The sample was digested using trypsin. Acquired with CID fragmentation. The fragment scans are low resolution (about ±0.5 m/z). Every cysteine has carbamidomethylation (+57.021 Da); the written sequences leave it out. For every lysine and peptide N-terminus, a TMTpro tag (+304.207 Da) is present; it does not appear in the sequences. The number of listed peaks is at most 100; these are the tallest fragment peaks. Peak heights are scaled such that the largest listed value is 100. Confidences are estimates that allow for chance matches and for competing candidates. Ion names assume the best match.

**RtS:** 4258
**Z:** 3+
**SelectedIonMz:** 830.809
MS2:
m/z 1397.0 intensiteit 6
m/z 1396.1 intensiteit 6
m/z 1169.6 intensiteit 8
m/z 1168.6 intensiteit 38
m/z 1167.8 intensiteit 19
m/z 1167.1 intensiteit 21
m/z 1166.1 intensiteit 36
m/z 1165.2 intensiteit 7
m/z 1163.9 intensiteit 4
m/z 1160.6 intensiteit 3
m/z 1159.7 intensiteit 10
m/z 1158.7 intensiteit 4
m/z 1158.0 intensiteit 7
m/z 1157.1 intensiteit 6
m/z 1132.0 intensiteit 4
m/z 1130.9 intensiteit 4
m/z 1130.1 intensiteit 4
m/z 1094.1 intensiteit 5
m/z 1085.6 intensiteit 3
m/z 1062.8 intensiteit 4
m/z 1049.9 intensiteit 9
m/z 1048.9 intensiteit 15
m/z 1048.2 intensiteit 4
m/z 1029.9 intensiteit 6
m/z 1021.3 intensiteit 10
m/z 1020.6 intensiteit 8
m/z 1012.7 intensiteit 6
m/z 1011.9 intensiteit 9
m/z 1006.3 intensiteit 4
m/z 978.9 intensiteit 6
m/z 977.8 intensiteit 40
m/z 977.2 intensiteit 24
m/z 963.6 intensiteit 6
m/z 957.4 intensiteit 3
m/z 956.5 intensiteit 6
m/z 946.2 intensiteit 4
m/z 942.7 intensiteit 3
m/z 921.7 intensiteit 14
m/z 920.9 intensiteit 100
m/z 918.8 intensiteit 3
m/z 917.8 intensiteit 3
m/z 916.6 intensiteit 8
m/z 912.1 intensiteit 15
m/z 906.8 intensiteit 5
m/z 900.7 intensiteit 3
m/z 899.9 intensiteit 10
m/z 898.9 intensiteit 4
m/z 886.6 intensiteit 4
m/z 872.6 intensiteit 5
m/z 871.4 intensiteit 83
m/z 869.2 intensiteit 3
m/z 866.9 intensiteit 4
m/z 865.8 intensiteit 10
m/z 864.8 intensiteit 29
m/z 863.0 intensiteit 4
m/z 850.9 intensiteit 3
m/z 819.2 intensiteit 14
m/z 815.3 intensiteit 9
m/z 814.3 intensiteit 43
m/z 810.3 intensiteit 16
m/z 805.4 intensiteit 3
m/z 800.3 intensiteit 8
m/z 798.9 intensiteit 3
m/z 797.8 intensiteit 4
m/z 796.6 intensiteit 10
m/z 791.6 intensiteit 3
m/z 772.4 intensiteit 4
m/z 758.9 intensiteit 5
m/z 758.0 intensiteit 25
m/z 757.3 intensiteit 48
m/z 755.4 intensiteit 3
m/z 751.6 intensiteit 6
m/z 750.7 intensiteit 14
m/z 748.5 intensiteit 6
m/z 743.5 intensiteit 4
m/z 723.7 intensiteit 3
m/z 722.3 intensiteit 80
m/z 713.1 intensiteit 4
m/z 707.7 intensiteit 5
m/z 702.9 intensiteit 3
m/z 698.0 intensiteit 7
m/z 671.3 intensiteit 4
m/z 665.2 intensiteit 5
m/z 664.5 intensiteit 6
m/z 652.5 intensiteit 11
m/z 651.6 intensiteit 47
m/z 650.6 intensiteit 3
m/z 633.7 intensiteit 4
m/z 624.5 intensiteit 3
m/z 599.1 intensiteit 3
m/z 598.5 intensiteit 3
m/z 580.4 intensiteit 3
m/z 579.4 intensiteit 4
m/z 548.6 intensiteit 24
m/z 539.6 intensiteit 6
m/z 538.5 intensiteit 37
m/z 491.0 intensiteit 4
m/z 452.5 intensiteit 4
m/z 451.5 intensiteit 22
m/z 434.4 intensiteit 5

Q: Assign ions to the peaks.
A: 451.5 -> y(1), 452.5 -> y(1) isotope, 538.5 -> y(2), 539.6 -> y(2) isotope, 548.6 -> b(4) 2+ or b(2), 651.6 -> y(3), 652.5 -> y(3) isotope, 722.3 -> b(7) 2+, 750.7 -> y(4), 751.6 -> y(4) isotope, 757.3 -> b(8) 2+, 814.3 -> b(9) 2+, 864.8 -> y(5), 865.8 -> y(5) isotope, 871.4 -> b(10) 2+, 920.9 -> b(11) 2+, 977.2 -> b(12) 2+, 977.8 -> y(6), 978.9 -> y(6) isotope, 1011.9 -> b(13)-H2O 2+, 1048.9 -> y(7), 1049.9 -> y(7) isotope, 1163.9 -> y(8)

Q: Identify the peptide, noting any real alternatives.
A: ENKDTMDAINVLSK
Estimated confidence: firm
Alternatives: none close

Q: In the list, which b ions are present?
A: b7, b8, b9, b10, b11 and b12.

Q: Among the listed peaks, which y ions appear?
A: y1, y2, y3, y4, y5, y6, y7 and y8.

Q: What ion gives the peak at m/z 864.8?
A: m/z 864.8 is assigned as y(5), that is, the last 5 residues (NVLSK), charge 1+.